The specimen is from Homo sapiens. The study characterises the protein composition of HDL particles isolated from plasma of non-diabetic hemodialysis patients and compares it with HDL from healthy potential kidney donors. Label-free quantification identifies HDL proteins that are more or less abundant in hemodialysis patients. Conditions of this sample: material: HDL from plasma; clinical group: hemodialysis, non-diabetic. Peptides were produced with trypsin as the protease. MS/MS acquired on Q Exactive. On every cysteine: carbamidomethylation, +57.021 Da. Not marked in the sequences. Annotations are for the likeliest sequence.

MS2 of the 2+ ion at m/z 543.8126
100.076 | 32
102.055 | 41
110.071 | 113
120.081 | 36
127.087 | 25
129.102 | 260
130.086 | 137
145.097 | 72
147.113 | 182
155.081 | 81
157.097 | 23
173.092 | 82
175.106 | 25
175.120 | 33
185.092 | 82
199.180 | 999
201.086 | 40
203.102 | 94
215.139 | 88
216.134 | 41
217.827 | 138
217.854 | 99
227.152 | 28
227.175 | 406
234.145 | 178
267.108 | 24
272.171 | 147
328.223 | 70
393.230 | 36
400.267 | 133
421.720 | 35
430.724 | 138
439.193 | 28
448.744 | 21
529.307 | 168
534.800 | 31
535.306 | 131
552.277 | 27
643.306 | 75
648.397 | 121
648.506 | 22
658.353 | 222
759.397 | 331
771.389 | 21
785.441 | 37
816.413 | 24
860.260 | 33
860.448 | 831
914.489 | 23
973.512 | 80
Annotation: y1 +R at 175.120, y2 +P at 272.171, y3 +K at 400.267, y4 +E at 529.307, y5 +E at 658.353, y6 +T at 759.397, y7 +T at 860.448, y7^2+ at 430.724, b2 +LL at 227.175, b3 +T at 328.223, y7-18^2+ at 421.720, a2 at 199.180, prec-18^2+ at 534.800, prec-17^2+ at 535.306, int. TT-28 at 175.106, int. TT-18 at 185.092, int. TT at 203.102, int. LT at 215.139, E immonium at 102.055
Likeliest peptide: LLTTEEKPR (0.99)
Modified residues: none
Calculated monoisotopic mass: 1085.6081 Da
Mass error: +2.4 ppm
Matched intensity: 65%
Protein's organism: Homo sapiens
Precursor neutral mass: 1085.611 Da
Order taken from the database: none